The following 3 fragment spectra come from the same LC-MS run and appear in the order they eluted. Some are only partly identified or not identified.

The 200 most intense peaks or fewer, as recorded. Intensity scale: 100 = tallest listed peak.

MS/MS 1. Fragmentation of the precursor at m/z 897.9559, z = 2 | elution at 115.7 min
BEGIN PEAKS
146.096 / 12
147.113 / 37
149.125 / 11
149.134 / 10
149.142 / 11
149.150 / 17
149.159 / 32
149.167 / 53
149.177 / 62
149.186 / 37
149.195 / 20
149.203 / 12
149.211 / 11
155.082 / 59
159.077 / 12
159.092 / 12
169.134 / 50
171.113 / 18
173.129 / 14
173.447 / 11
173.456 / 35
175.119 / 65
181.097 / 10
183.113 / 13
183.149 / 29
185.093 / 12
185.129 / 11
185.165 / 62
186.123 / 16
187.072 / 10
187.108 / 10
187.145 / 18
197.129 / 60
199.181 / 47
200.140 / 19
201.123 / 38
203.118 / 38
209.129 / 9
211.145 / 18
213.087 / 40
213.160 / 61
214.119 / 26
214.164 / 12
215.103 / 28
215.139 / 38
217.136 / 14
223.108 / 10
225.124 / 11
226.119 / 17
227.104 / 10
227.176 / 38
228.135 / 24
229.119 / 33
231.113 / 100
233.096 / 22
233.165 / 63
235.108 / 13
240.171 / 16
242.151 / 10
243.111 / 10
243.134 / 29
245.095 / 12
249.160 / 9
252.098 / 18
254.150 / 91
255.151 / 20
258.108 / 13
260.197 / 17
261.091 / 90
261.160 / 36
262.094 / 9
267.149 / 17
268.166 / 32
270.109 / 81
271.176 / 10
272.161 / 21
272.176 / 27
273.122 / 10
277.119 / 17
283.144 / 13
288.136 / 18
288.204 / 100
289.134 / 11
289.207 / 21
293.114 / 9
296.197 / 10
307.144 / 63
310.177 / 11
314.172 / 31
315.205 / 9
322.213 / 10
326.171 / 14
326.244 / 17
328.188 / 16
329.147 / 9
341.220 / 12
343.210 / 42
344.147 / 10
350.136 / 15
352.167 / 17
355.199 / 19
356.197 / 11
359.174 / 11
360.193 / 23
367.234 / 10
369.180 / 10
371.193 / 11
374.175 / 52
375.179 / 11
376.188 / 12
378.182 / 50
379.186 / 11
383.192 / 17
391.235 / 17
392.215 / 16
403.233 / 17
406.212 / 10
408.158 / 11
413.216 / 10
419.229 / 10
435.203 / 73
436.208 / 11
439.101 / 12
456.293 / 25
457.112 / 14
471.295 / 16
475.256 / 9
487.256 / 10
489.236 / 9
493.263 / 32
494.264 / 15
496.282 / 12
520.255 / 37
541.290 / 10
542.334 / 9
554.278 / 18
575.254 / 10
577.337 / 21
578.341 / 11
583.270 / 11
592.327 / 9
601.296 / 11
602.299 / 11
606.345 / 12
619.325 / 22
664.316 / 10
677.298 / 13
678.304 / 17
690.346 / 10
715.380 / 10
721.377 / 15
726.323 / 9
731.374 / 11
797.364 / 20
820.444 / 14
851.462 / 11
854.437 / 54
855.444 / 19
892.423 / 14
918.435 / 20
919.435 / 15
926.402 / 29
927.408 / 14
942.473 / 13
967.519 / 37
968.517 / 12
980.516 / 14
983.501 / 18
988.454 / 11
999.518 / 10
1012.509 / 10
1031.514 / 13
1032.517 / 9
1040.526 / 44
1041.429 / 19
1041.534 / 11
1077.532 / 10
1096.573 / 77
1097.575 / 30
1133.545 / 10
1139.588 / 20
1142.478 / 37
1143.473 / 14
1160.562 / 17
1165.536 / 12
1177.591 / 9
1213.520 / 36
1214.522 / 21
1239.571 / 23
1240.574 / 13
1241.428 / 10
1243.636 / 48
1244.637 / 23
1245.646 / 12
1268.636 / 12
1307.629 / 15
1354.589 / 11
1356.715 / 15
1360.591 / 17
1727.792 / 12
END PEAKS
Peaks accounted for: 175.119 y(1)+, 343.210 y(3)+, 456.293 y(4)+, 918.435 y(8)+, 1031.514 y(9)+, 1160.562 y(10)+, 1307.629 y(11)+, 261.091 b(2)+, 374.175 b(3)+, 487.256 b(4)+, 854.437 y(8)-CH4SO+, 967.519 y(9)-CH4SO+, 1243.636 y(11)-CH4SO+, 1356.715 y(12)-CH4SO+, 233.096 a(2)+, 262.094 b(2)+ iso1, 375.179 b(3)+ iso1, 855.444 y(8)-CH4SO+ iso1, 919.435 y(8)+ iso1, 968.517 y(9)-CH4SO+ iso1, 1032.517 y(9)+ iso1, 1244.637 y(11)-CH4SO+ iso1, 1245.646 y(11)-CH4SO+ iso2
First choice: MELLFEIGM[+15.9949]EEIPAR via the M+1 peak
Estimated probability: 0.80
Alternatives: something unlisted - 0.20

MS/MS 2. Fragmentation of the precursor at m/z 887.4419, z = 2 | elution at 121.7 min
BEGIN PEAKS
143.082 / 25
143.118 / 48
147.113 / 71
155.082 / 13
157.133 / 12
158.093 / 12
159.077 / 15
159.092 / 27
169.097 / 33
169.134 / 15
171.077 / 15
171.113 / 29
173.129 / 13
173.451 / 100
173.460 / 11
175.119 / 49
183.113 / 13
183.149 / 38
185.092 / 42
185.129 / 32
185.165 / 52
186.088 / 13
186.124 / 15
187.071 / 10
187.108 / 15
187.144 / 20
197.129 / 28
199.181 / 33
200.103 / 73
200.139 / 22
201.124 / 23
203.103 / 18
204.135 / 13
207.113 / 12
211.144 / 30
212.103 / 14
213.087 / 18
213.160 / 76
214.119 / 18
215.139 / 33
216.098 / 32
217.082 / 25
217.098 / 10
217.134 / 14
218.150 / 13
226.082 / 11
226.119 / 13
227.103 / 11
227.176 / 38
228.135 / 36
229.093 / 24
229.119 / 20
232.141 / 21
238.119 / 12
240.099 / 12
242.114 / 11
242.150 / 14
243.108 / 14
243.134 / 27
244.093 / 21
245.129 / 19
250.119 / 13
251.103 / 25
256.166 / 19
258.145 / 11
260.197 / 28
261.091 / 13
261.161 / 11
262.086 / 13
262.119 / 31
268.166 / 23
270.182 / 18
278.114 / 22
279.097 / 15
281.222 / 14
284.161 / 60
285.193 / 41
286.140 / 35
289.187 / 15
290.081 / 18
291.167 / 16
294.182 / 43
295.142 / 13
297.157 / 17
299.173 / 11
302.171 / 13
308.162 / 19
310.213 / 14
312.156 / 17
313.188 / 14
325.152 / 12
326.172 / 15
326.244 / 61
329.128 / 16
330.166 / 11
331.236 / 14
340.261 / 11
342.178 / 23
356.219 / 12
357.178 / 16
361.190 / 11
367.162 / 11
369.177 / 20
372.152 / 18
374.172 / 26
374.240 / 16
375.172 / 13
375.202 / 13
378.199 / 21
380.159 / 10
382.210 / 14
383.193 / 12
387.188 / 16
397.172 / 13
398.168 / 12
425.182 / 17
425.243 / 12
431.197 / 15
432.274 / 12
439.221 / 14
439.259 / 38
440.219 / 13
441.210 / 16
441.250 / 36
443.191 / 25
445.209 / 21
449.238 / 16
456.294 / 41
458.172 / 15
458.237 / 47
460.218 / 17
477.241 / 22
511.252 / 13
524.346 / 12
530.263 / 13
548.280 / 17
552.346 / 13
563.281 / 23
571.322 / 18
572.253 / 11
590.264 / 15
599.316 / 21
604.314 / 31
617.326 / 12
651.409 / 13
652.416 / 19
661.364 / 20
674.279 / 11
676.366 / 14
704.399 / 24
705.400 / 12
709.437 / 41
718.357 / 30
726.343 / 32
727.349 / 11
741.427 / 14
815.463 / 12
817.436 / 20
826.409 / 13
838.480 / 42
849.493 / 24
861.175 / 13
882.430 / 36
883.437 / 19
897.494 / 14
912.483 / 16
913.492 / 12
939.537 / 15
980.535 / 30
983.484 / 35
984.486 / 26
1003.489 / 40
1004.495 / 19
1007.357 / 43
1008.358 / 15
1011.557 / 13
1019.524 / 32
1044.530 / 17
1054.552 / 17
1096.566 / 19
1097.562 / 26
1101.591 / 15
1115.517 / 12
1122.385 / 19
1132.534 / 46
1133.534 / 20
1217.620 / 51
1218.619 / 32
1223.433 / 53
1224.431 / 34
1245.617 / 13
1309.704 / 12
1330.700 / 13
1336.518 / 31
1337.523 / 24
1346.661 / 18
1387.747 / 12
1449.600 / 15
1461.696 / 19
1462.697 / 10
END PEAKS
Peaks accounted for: 147.113 y(1)+, 294.182 y(2)+, 441.250 y(3)+, 604.314 y(4)+, 718.357 y(5)+, 1003.489 y(8)+, 1132.534 y(9)+, 1245.617 y(10)+, 1346.661 y(11)+, 1461.696 y(12)+, 143.082 b(2)+, 200.103 b(3)+, 313.188 b(4)+, 511.252 b(6)-H2O+, 285.193 a(4)+, 1004.495 y(8)+ iso1, 1133.534 y(9)+ iso1, 1462.697 y(12)+ iso1
First choice: AAGIDTIEGEVNYFFK
Estimated probability: 0.90
Elemental formula: C82H120N18O26; Monoisotopic mass: 1772.8621 Da; Backbone bonds with an ion: 12 of 15; Order not shown by the fragments: G9-V11

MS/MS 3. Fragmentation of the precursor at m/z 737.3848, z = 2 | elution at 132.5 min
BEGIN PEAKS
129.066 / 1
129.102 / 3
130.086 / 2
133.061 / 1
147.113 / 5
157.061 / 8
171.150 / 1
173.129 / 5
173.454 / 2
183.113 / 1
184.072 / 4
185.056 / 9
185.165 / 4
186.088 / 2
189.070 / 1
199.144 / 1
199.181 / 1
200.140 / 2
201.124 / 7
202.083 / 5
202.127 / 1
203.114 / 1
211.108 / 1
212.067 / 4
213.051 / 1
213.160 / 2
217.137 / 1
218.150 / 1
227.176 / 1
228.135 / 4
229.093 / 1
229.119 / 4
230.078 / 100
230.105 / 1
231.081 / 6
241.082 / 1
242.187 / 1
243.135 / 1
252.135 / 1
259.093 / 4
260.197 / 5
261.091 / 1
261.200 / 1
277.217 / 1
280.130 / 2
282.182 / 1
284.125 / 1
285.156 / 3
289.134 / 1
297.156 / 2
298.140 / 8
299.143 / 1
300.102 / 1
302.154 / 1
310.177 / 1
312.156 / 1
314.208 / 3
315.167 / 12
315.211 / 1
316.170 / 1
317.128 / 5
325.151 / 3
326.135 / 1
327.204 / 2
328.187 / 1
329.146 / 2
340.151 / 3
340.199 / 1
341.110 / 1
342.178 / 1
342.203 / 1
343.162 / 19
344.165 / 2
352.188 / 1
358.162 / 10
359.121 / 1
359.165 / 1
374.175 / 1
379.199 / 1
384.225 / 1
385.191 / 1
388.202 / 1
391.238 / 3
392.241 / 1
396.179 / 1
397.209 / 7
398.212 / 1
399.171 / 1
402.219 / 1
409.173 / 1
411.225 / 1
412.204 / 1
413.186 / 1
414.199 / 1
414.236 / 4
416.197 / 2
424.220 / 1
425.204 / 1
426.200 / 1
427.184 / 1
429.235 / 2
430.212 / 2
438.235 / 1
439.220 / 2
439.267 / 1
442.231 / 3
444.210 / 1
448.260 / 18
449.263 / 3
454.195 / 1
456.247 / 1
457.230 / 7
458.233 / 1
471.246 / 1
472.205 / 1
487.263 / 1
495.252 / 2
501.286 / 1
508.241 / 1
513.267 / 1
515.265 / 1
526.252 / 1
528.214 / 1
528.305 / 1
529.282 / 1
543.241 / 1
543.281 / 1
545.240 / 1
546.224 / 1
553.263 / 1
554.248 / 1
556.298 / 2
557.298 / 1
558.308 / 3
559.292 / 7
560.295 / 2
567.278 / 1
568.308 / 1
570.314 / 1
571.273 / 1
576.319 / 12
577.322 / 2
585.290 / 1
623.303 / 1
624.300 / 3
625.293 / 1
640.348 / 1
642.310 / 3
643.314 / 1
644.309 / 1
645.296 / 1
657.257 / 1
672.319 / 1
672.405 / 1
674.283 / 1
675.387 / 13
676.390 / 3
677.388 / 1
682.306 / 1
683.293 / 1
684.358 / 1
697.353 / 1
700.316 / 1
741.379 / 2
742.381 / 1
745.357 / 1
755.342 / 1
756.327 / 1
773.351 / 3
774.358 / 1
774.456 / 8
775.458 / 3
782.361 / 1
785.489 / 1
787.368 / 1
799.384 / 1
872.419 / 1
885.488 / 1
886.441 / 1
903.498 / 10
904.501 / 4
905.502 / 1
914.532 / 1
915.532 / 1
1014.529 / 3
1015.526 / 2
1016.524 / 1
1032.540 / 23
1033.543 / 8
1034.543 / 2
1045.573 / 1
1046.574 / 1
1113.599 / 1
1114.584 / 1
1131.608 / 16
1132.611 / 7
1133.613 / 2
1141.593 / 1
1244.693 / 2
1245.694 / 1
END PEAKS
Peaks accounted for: 147.113 y(1)+, 260.197 y(2)+, 391.238 y(3)+, 448.260 y(4)+, 576.319 y(5)+, 675.387 y(6)+, 774.456 y(7)+, 903.498 y(8)+, 1032.540 y(9)+, 1131.608 y(10)+, 1244.693 y(11)+, 230.078 b(2)+, 343.162 b(3)+, 442.231 b(4)+, 571.273 b(5)+, 700.316 b(6)+, 799.384 b(7)+, 129.102 y(1)-H2O+, 130.086 y(1)-NH3+, 242.187 y(2)-H2O+, 559.292 y(5)-NH3+, 885.488 y(8)-H2O+, 1014.529 y(9)-H2O+, 1113.599 y(10)-H2O+, 1114.584 y(10)-NH3+, 212.067 b(2)-H2O+, 213.051 b(2)-NH3+, 325.151 b(3)-H2O+, 326.135 b(3)-NH3+, 424.220 b(4)-H2O+, 425.204 b(4)-NH3+, 553.263 b(5)-H2O+, 554.248 b(5)-NH3+, 682.306 b(6)-H2O+, 683.293 b(6)-NH3+, 782.361 b(7)-NH3+, 202.083 a(2)+, 315.167 a(3)+, 414.236 a(4)+, 543.281 a(5)+, 672.319 a(6)+, 171.150 VV-CO internal, 185.165 IV-CO internal, 186.088 QG internal, 189.070 GM internal, 199.144 VV internal, 200.140 VQ-CO internal, 201.124 N[+0.9840]I-CO internal, 213.160 IV internal, 228.135 VQ internal, 229.119 N[+0.9840]I internal, 241.082 EE-H2O internal, 259.093 EE internal, 285.156 VQG internal, 302.154 GMI internal, 317.128 QGM internal, 327.204 VVQ internal, 328.187 N[+0.9840]IV internal, 340.151 VEE-H2O internal, 342.203 IVE internal, 358.162 VEE internal, 384.225 VVQG internal, 416.197 VQGM internal, 430.212 QGMI internal, 456.247 EVVQ internal, 457.230 N[+0.9840]IVE internal, 471.246 IVEE internal, 202.127 N[+0.9840]I-CO internal iso1, 231.081 b(2)+ iso1, 261.200 y(2)+ iso1, 316.170 a(3)+ iso1, 344.165 b(3)+ iso1, 359.165 VEE internal iso1, 392.241 y(3)+ iso1, 449.263 y(4)+ iso1, 458.233 N[+0.9840]IVE internal iso1, 560.295 y(5)-NH3+ iso1, 577.322 y(5)+ iso1, 676.390 y(6)+ iso1, 677.388 y(6)+ iso2, 775.458 y(7)+ iso1, 904.501 y(8)+ iso1, 905.502 y(8)+ iso2, 1015.526 y(9)-H2O+ iso1, 1016.524 y(9)-H2O+ iso2, 1033.543 y(9)+ iso1, 1034.543 y(9)+ iso2, 1132.611 y(10)+ iso1, 1133.613 y(10)+ iso2, 1245.694 y(11)+ iso1
First choice: NN[+0.9840]IVEEVVQGMIK
Estimated probability: 0.50
Alternatives: N[+0.9840]NIVEEVVQGMIK - 0.45
The doubt is over which residue is modified.

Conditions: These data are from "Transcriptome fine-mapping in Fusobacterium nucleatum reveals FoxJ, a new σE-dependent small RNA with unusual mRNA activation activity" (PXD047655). Biological source: Fusobacterium nucleatum subsp. nucleatum ATCC 23726. Proteolysis: trypsin. Spectra were recorded on Orbitrap Fusion using HCD fragmentation.